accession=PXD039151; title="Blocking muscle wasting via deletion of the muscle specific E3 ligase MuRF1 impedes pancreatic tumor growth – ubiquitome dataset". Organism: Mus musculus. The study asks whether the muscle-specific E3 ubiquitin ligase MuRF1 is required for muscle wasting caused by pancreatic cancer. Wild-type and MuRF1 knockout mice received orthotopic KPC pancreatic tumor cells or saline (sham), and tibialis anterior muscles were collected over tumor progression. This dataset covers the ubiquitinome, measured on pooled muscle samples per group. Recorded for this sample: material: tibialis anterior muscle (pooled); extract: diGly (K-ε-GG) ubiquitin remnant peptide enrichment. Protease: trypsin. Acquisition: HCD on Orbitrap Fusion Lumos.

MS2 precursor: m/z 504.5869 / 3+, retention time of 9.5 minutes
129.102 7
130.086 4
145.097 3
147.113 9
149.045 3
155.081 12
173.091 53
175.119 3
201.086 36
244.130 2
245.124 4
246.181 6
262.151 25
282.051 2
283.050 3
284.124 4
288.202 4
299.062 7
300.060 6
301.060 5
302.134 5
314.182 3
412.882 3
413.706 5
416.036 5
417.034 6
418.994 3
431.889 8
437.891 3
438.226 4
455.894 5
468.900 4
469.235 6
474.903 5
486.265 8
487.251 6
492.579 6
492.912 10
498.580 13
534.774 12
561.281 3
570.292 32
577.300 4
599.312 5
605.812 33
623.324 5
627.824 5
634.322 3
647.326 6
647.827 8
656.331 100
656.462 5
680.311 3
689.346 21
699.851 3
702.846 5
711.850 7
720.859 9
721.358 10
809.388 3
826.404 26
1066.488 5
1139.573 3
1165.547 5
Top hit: AETAAK(+114.04)HGEEQVK
Match probability: 99%
Other contenders: none in contention
PTMs: a diglycine remnant of ubiquitin on K6 | Elemental formula: C62H102N20O24 | Calculated mass: 1510.7376 Da | Precursor mass error: +0.9 ppm | Share of listed intensity explained: 68% | Cleavages seen: 9 of 12 | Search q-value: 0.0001 | Observed mass: 1510.739 Da | Stretches of unproven order: G8-Q11
Annotation: 129.102 = y1-H2O | 130.086 = y1-NH3 | 147.113 = y1 | 173.091 = a2 | 201.086 = b2 | 244.130 = internal TAA | 246.181 = y2 | 284.124 = b3-H2O | 302.134 = b3 | 314.182 = internal AK(+114.04) | 413.706 = y7++ | 437.891 = y11+++ | 438.226 = y11+++ isotope | 486.265 = internal TAAK(+114.04) | 498.580 = precursor-H2O+++ | 534.774 = y8++ | 570.292 = y9++ | 605.812 = y10++ | 647.326 = y11-H2O++ | 647.827 = y11-NH3++ | 656.331 = y11++ | 689.346 = y6 | 711.850 = y12-H2O++ | 720.859 = y12++ | 721.358 = y12++ isotope | 826.404 = y7 | 1139.573 = y9